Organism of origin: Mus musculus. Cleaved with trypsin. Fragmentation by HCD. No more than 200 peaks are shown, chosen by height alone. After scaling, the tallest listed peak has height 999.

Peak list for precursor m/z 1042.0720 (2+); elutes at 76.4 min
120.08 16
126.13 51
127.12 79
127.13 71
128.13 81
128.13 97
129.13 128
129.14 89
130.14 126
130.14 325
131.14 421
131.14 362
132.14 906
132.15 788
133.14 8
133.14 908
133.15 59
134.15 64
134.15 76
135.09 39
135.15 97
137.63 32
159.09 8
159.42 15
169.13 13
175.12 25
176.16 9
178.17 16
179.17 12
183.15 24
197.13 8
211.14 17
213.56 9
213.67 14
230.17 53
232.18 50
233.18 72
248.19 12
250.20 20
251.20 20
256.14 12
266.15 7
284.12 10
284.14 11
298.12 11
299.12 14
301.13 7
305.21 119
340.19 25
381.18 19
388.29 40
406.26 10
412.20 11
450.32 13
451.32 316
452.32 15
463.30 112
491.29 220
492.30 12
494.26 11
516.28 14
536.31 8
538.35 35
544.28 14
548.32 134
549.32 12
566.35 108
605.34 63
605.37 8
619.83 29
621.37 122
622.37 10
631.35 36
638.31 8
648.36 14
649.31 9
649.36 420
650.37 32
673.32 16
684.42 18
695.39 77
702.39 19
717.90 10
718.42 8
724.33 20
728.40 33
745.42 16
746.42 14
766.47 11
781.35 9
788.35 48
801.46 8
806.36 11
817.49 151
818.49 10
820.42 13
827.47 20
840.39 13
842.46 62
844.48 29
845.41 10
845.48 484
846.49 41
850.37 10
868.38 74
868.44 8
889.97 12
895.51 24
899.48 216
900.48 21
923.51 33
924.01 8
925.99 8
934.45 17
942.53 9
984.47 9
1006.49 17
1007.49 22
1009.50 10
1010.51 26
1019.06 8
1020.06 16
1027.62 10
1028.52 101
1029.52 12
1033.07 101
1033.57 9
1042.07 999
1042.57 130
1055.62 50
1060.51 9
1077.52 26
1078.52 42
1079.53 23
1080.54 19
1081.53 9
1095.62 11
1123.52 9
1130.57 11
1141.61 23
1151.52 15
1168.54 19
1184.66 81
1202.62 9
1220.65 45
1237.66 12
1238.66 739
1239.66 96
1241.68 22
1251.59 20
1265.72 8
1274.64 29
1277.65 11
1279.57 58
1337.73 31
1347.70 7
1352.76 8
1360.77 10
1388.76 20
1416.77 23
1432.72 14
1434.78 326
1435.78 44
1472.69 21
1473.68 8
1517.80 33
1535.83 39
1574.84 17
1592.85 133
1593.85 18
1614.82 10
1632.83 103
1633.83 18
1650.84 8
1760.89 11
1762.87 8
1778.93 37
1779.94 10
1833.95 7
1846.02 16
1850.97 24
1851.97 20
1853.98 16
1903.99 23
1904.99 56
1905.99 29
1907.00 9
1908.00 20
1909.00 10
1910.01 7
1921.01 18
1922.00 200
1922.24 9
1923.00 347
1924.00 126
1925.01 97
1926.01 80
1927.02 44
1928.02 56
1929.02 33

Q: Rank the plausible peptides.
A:
1) [+304.2071]-WGTPVPLEGFEDK[+304.2071] [very strong]

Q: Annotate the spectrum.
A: [(120.08, "Imm-F"), (126.13, "tag reporter"), (127.12, "tag reporter"), (127.13, "tag reporter"), (128.13, "tag reporter"), (128.13, "tag reporter"), (129.13, "tag reporter"), (129.14, "tag reporter"), (130.14, "tag reporter"), (130.14, "tag reporter"), (131.14, "tag reporter"), (131.14, "tag reporter"), (132.14, "tag reporter"), (132.15, "tag reporter"), (133.14, "tag reporter"), (133.14, "tag reporter"), (133.15, "tag reporter"), (134.15, "tag reporter"), (134.15, "tag reporter"), (135.15, "tag reporter"), (159.09, "Imm-W"), (169.13, "internal-PV-CO"), (183.15, "internal-PL-CO"), (197.13, "internal-PV"), (211.14, "internal-PL"), (305.21, "whole tag"), (340.19, "internal-PLE"), (451.32, "y1+"), (452.32, "y1+ iso1"), (463.30, "a1+"), (491.29, "b1+"), (492.30, "b1+ iso1"), (536.31, "internal-PVPLE"), (544.28, "internal-PLEGF"), (548.32, "b2+"), (549.32, "b2+ iso1"), (566.35, "y2+"), (619.83, "y8++"), (621.37, "a3+"), (622.37, "a3+ iso1"), (631.35, "b3-H2O+"), (649.36, "b3+"), (650.37, "b3+ iso1"), (673.32, "internal-PLEGFE"), (695.39, "y3+"), (717.90, "y10++"), (728.40, "b4-H2O+"), (817.49, "a5+"), (818.49, "a5+ iso1"), (827.47, "b5-H2O+"), (842.46, "y4+"), (845.48, "b5+"), (846.49, "b5+ iso1"), (899.48, "y5+"), (900.48, "y5+ iso1"), (942.53, "b6+"), (1010.51, "y6-H2O+"), (1027.62, "a7+"), (1028.52, "y6+"), (1029.52, "y6+ iso1"), (1033.07, "prec-H2O++"), (1033.57, "prec-H2O++ iso1"), (1042.07, "prec++"), (1042.57, "prec++ iso1"), (1055.62, "b7+"), (1141.61, "y7+"), (1184.66, "b8+"), (1220.65, "y8-H2O+"), (1238.66, "y8+"), (1239.66, "y8+ iso1"), (1241.68, "b9+"), (1337.73, "y9+"), (1360.77, "a10+"), (1388.76, "b10+"), (1416.77, "y10-H2O+"), (1434.78, "y10+"), (1435.78, "y10+ iso1"), (1517.80, "b11+"), (1535.83, "y11+"), (1574.84, "y12-H2O+"), (1592.85, "y12+"), (1593.85, "y12+ iso1"), (1614.82, "b12-H2O+"), (1632.83, "b12+"), (1633.83, "b12+ iso1")]

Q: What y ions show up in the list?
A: y1, y2, y3, y4, y5, y6, y7, y8, y9, y10, y11 and y12.

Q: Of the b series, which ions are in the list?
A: b1, b2, b3, b5, b6, b7, b8, b9, b10, b11 and b12.